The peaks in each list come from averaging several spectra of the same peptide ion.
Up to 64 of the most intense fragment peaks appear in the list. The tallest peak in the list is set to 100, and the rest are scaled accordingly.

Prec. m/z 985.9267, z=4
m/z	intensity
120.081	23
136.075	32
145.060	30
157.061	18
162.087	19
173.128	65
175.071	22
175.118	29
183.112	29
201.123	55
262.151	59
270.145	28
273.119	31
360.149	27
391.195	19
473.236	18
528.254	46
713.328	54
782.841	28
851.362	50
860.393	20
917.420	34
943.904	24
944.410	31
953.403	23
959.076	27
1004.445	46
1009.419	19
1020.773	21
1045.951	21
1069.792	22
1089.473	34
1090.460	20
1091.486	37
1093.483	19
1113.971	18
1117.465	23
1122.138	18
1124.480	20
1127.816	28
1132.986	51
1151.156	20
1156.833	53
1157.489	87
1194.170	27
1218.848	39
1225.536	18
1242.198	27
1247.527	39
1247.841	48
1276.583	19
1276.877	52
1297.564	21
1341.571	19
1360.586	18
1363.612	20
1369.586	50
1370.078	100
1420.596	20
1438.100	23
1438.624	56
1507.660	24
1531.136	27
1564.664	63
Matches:
1) LSSGQSSSFGQHGSGSGQSSGFGQHGSGSGQSSGFGQHESR (very high)
Mods: none
Calculated monoisotopic mass: 3939.6777 Da
Backbone bonds with an ion: 28 of 40
From protein: Filaggrin-2 (FLG2, Q5D862)
Assignments: 120.08 immonium F, 145.06 internal SG, 157.06 internal SS-H2O, 173.13 a2, 175.07 internal SS, 175.12 y1, 183.11 b2-H2O, 201.12 b2, 262.15 y2, 270.15 b3-H2O, 273.12 internal SGQ, 360.15 internal SSGQ, 391.20 y3, 473.24 b5, 528.25 y4, 713.33 y6, 782.84 y16²⁺, 851.36 y17²⁺, 860.39 y7, 917.42 y8, 943.90 y19²⁺, 944.41 y19²⁺ iso1, 959.08 y30³⁺, 1004.45 y9, 1020.77 y32³⁺, 1045.95 y21²⁺, 1069.79 y33³⁺, 1089.47 y22²⁺, 1091.49 y10, 1124.48 y23-NH3²⁺, 1127.82 y35³⁺, 1132.99 y23²⁺, 1156.83 y36³⁺, 1225.54 y25²⁺, 1247.53 y39³⁺, 1247.84 y39³⁺ iso1, 1276.58 y12, 1297.56 y27²⁺, 1360.59 y29-H2O²⁺, 1363.61 y13, 1369.59 y29²⁺, 1370.08 y29²⁺ iso1, 1420.60 y14, 1438.10 y30²⁺, 1438.62 y30²⁺ iso1, 1507.66 y15, 1564.66 y16

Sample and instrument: The biological material was derived from Homo sapiens. Precursors were fragmented using HCD.